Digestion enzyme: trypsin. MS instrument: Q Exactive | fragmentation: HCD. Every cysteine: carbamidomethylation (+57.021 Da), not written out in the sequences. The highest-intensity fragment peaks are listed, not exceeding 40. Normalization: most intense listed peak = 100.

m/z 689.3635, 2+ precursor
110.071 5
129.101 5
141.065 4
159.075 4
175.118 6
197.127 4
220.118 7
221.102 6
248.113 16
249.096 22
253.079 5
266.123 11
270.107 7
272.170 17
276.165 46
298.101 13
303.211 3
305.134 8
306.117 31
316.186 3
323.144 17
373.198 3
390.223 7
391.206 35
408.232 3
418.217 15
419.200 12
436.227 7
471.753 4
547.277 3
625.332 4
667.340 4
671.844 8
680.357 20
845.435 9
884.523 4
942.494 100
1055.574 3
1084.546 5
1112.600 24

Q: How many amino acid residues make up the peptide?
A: 13 residues in total.

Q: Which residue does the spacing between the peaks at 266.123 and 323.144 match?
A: The two peaks differ by 57.021; this matches glycine (G), residue mass 57.021.

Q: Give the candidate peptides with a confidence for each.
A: QHGIPGLQGVDTR
Certainty: very strong

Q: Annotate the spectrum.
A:
m/z 110.071: imm H
m/z 175.118: y1+
m/z 248.113: b2-H2O+
m/z 249.096: b2-NH3+
m/z 266.123: b2+
m/z 276.165: y2+
m/z 305.134: b3-H2O+
m/z 306.117: b3-NH3+
m/z 323.144: b3+
m/z 408.232: a4+
m/z 418.217: b4-H2O+
m/z 419.200: b4-NH3+
m/z 436.227: b4+
m/z 471.753: y9++
m/z 547.277: y5+
m/z 625.332: y12++
m/z 680.357: prec-H2O++
m/z 845.435: y8+
m/z 942.494: y9+
m/z 1055.574: y10+
m/z 1084.546: b11-H2O+
m/z 1112.600: y11+

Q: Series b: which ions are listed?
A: b2, b3 and b4.

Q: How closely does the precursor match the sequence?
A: Theoretical m/z = 689.3653, thus error = -2.6 ppm.

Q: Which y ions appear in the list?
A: y1, y2, y5, y8, y9, y10, y11 and y12.

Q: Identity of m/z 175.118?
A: That peak, m/z 175.118, is y1+: the last residue (R), charge 1+.